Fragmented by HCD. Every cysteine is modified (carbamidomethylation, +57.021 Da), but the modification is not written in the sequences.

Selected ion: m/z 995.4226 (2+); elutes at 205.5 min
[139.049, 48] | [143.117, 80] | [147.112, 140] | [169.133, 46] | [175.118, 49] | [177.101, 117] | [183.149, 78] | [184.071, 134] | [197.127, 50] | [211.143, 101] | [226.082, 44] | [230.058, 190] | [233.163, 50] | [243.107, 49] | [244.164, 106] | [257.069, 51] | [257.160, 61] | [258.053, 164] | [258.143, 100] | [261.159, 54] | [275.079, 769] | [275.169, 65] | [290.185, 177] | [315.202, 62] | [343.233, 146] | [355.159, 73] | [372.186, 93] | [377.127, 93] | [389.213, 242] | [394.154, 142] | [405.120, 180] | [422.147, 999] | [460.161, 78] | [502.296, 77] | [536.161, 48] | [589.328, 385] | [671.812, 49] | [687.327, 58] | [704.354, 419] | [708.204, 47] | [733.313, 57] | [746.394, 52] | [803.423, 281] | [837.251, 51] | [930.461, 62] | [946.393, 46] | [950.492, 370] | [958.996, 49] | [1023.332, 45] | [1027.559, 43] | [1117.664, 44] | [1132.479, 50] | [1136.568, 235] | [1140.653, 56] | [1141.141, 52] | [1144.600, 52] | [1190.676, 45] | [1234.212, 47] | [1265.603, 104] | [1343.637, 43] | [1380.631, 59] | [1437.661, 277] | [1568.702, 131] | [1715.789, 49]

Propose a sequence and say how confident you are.
CNFMGDEWFVDSLNQK, secure

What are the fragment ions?
y1 147.112, y2 275.169, y3 389.213, y4 502.296, y5 589.328, y6 704.354, y7 803.423, y8 950.492, y9 1136.568, y10 1265.603, y11 1380.631, y12 1437.661, y13 1568.702, b2 275.079, b3 422.147, y2-H2O 257.160, y2-NH3 258.143, y3-NH3 372.186, y6-NH3 687.327, b2-H2O 257.069, b2-NH3 258.053, b3-NH3 405.120, b4-NH3 536.161, b6-NH3 708.204, b7-NH3 837.251, b8-NH3 1023.332, a3 394.154, internal NQ 243.107

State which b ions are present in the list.
b2 and b3.

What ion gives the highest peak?
m/z 422.147: b3, the first 3 residues (CNF), charge 1+.

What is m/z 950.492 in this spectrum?
m/z 950.492 is identified as y8, representing the last 8 residues (FVDSLNQK), charge 1+.